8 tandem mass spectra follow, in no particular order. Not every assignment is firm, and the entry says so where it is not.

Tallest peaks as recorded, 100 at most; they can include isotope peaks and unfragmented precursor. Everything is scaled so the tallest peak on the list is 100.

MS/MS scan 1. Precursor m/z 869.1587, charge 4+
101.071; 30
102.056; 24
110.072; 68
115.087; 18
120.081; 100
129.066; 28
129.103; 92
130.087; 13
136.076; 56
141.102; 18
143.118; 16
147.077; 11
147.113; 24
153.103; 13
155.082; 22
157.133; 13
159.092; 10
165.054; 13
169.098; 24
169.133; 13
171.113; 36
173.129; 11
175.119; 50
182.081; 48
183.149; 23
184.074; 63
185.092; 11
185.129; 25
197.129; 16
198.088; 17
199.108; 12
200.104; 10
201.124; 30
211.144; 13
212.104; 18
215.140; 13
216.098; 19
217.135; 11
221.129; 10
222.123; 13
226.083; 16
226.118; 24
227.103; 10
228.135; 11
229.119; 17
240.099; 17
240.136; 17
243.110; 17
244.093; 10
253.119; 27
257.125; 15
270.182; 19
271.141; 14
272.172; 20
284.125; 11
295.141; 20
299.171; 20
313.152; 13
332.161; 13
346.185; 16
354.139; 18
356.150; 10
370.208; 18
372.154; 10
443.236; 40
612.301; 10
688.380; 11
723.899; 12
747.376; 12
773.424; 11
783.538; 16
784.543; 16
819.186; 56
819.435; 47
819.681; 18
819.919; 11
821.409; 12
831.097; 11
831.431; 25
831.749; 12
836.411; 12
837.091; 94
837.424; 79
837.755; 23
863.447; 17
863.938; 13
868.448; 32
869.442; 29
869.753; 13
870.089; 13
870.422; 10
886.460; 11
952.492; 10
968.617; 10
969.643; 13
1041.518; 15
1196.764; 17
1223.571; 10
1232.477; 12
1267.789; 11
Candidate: unidentified

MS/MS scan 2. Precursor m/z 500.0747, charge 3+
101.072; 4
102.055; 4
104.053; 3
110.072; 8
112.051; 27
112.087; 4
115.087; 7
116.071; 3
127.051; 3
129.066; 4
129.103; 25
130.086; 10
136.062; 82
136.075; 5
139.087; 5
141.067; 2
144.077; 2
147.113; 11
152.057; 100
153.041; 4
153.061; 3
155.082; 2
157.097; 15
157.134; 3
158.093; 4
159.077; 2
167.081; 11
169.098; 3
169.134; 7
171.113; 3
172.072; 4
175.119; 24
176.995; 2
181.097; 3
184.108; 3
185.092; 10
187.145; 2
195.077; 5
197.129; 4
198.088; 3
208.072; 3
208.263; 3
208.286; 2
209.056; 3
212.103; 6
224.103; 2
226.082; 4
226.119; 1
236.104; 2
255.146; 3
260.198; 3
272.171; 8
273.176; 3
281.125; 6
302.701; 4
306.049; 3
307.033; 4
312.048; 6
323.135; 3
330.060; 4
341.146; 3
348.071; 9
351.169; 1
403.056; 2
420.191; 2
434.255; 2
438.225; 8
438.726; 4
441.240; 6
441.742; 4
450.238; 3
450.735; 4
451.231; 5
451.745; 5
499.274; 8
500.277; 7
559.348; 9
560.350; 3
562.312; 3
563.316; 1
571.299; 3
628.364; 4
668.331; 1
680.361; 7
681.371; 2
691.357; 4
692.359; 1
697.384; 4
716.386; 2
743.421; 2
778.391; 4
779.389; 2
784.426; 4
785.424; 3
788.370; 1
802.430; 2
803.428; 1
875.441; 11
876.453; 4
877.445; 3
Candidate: none found

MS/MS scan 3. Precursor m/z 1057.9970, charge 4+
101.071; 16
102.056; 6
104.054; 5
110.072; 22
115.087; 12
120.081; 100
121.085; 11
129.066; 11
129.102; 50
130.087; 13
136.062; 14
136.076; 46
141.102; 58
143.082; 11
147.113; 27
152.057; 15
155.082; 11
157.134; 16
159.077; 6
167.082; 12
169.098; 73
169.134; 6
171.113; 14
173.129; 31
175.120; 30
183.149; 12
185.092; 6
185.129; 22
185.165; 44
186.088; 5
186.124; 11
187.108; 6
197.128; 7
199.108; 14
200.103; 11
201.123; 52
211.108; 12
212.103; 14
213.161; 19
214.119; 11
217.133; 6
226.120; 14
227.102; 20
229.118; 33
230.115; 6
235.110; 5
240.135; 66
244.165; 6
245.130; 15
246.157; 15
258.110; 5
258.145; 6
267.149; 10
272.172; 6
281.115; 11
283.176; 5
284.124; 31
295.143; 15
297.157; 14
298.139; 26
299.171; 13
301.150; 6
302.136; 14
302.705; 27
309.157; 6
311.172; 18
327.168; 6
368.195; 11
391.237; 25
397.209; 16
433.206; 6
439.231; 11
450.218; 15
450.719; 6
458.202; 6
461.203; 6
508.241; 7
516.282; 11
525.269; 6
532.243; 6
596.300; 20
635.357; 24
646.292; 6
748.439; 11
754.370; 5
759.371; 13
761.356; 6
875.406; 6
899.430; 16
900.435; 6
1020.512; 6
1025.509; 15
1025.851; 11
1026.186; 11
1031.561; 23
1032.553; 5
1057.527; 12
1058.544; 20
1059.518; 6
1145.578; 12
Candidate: not identified

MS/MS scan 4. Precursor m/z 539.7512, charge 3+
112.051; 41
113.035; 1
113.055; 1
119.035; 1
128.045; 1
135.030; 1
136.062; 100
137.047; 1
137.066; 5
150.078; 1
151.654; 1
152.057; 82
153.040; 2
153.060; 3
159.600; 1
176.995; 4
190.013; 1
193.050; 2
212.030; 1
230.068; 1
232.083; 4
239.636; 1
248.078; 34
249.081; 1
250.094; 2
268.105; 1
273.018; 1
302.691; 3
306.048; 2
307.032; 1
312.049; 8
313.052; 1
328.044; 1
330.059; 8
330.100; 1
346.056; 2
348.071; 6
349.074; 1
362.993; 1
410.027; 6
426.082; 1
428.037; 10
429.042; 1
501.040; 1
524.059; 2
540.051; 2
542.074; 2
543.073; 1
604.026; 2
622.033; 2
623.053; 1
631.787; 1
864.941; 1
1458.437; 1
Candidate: unknown

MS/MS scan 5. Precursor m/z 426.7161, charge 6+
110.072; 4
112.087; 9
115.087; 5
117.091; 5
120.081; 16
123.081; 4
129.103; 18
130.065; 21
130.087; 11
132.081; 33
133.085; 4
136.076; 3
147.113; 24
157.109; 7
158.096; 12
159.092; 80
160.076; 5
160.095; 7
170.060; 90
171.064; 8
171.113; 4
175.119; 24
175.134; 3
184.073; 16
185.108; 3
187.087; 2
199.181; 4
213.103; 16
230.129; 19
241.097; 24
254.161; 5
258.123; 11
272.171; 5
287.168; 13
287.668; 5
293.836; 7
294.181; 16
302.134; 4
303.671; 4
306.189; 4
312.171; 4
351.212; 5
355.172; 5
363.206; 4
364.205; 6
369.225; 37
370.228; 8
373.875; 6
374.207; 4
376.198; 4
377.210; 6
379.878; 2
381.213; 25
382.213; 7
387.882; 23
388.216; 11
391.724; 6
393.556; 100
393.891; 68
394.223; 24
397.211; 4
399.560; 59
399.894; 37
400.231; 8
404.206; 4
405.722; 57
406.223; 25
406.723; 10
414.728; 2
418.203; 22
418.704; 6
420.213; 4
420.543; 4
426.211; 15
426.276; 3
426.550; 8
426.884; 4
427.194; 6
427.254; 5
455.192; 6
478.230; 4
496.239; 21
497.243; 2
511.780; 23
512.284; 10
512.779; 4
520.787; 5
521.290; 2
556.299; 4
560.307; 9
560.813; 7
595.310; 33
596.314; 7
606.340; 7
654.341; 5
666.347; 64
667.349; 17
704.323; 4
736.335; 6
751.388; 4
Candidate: none found

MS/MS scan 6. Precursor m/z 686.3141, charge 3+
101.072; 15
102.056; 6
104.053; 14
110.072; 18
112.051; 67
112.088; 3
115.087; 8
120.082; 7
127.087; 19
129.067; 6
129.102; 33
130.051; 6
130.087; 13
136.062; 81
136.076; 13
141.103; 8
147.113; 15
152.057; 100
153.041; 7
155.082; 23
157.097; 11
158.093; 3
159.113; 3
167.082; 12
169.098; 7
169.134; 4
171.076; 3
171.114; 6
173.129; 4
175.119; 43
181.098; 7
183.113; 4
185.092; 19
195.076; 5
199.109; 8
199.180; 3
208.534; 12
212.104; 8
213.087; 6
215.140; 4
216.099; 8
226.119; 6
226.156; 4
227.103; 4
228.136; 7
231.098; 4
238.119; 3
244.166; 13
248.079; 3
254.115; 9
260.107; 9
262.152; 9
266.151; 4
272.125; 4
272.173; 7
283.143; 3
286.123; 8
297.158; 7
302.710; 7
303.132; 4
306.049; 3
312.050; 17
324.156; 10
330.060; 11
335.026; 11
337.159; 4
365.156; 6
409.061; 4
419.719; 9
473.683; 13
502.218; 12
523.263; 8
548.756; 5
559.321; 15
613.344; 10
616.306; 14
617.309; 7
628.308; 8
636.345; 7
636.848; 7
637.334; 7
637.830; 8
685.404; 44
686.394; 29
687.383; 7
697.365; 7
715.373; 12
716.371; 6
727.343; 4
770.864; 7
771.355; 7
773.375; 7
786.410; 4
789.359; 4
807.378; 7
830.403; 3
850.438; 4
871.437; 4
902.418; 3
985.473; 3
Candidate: SPSYPPEINSTASS(ph)PTVSR [speculative] or SPSYPPEINSTAS(ph)SPTVSR [speculative]
These differ only in where the modification sits.
Assignments (top candidate): imm E = 102.056, imm R-17 = 112.088, imm Y = 136.076, a2 = 157.097, y1-17 = 158.093, b2-18 = 167.082, y1 = 175.119, b2 = 185.092, b3-18 = 254.115, y2 = 262.152, b3 = 272.125, y5 = 559.321, y7-98 = 715.373, y7-98+i = 716.371, y8-98 = 786.410, b8 = 871.437, b9 = 985.473

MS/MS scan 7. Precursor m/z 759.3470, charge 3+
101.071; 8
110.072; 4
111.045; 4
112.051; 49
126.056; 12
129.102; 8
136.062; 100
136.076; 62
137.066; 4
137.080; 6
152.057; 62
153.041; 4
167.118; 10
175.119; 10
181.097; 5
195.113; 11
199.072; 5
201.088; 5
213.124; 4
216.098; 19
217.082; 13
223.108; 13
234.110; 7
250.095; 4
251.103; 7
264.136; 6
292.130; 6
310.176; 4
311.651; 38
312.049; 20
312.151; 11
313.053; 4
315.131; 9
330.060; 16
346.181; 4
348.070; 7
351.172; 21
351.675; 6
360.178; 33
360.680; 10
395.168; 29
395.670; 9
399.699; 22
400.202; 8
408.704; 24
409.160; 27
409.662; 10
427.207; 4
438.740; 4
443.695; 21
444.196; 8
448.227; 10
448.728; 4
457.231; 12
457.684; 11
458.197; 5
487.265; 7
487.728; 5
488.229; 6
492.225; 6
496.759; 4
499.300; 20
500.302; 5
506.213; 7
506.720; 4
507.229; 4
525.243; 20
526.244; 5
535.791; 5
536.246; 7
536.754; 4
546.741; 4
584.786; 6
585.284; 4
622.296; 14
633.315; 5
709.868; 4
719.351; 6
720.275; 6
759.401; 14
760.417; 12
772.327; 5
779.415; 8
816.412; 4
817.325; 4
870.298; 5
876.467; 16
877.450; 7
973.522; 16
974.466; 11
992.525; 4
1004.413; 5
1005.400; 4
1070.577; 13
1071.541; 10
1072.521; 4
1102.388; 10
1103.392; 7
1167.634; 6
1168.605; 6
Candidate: no peptide assigned

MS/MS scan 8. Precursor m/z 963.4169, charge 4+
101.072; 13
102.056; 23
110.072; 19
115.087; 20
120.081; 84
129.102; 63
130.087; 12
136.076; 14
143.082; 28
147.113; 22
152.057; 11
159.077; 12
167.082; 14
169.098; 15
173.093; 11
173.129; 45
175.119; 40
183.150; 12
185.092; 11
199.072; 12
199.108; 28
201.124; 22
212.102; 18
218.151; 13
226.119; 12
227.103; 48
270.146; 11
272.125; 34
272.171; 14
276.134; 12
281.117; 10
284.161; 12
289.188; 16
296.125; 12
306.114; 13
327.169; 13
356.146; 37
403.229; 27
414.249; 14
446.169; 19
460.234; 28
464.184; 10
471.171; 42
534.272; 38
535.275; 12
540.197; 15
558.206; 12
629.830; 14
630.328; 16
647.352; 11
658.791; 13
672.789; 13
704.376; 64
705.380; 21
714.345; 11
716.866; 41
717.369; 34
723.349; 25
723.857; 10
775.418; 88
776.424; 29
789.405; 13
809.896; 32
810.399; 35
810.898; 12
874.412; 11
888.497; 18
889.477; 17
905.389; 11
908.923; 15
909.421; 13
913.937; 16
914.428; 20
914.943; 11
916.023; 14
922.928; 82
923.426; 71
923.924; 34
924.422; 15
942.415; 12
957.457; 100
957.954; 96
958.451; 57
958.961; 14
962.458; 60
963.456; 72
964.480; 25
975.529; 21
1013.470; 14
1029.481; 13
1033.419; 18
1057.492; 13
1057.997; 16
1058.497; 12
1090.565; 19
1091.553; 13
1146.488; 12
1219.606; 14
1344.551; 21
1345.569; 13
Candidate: unidentified

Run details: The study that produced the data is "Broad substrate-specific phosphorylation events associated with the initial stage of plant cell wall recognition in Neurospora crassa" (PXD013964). This one is from Neurospora crassa. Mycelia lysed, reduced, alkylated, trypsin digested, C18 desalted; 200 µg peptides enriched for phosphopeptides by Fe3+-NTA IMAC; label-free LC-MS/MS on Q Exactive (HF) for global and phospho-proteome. Digest: trypsin.